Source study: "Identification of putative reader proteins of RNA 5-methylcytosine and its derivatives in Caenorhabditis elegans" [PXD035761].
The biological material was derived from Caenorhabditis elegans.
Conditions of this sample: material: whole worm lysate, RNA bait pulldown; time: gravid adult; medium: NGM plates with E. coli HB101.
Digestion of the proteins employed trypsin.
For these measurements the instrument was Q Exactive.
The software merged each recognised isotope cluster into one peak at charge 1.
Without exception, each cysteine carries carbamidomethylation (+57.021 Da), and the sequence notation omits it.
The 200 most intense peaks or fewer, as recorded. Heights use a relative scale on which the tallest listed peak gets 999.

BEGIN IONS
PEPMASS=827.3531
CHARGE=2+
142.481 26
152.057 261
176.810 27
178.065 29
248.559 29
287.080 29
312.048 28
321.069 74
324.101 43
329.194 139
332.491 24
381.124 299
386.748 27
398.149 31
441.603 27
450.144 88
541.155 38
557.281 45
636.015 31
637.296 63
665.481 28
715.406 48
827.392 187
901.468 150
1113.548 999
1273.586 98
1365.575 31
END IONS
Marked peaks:
ion	m/z
internal CC	321.069
y3	329.194
b3	381.124
b4	541.155
y11++	557.281
y12++	637.296
y7	715.406
y9	901.468
y11	1113.548
y12	1273.586
Assignment: YGCCPDGETTALGPR [very likely, 90%]
Measured neutral mass: 1652.692 Da | Order not fixed by the main ion series: Y1-C3, P5-D6, G7-E8, T9-L12, G13-R15